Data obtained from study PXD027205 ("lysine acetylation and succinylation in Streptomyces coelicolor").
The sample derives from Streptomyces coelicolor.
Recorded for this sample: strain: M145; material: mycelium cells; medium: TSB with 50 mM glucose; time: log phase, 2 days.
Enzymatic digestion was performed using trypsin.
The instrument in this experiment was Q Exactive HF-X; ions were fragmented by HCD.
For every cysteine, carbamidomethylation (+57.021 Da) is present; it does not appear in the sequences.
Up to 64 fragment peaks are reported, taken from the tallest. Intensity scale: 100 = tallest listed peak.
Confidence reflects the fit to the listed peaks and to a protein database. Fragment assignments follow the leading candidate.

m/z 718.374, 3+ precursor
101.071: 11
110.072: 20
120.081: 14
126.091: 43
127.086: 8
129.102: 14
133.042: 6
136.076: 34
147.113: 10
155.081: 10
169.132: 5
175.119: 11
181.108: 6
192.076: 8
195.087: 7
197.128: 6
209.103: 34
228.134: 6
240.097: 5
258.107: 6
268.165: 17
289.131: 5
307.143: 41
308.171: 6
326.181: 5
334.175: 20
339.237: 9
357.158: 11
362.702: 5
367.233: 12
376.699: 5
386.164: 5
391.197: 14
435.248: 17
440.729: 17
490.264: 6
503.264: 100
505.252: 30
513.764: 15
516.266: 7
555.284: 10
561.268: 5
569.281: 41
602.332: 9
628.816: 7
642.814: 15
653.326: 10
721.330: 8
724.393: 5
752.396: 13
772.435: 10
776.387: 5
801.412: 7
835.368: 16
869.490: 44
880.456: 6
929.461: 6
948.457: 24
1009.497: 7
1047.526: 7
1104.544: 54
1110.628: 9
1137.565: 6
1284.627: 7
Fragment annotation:
Imm-Q: 101.07
Imm-H: 110.07
Imm-F: 120.08
Imm-K(ac)-NH3: 126.09
PG-CO internal: 127.09
y_1-H2O: 129.10
Imm-C(cam): 133.04
y_1: 147.11
PG internal: 155.08
VP-CO internal: 169.13
a_2: 181.11
VP internal: 197.13
b_2: 209.10
VQ internal: 228.13
QE-H2O internal: 240.10
QE internal: 258.11
PGL internal: 268.17
y_2-H2O: 289.13
y_2: 307.14
HK[Acetyl] internal: 308.17
PVC internal: 357.16
PGLV internal: 367.23
b_6 2+: 376.70
QEQ internal: 386.16
y_8 2+: 435.25
b_7 2+: 440.73
y_4: 503.26
b_8 2+: 505.25
b_4: 516.27
b_9 2+: 569.28
y_5: 602.33
y_11-NH3 2+: 628.82
b_10 2+: 642.81
b_5: 653.33
b_6: 752.40
y_7: 772.44
b_13 2+: 776.39
y_8: 869.49
b_7: 880.46
b_8: 1009.50
b_9: 1137.57
b_10: 1284.63
Interpretation: AHHK[Acetyl]HVQEQFPGLVPVCK
Confidence: very high, 99%
PTMs: acetylation on K4; Explained intensity: 70%; Backbone bonds with an ion: 13 of 17; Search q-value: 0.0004; Species: Streptomyces coelicolor; Precursor neutral mass: 2152.100 Da